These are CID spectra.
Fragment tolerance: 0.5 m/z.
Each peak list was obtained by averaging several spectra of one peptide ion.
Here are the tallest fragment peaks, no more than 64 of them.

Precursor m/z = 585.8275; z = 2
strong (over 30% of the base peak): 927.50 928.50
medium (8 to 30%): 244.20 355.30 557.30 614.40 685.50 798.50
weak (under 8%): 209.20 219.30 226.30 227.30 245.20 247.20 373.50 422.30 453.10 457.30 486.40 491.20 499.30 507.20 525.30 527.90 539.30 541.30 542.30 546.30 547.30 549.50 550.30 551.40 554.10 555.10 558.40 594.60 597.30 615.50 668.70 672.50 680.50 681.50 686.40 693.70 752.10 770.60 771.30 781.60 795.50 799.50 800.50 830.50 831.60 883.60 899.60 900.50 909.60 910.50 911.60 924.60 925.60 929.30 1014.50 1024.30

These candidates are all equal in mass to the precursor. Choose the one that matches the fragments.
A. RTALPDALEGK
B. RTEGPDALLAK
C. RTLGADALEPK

RTLGADALEPK (C).

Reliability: high
Labelled peaks:
226.30  y2-H2O
244.20  y2
355.30  y3-H2O
499.30  b5
557.30  y5
558.40  y5 iso1
597.30  b6-NH3
614.40  b6
615.50  b6 iso1
685.50  b7
686.40  b7 iso1
798.50  b8
799.50  b8 iso1
899.60  a9
909.60  b9-H2O
910.50  b9-NH3
911.60  b9-NH3 iso1
927.50  b9
928.50  b9 iso1
1014.50  y10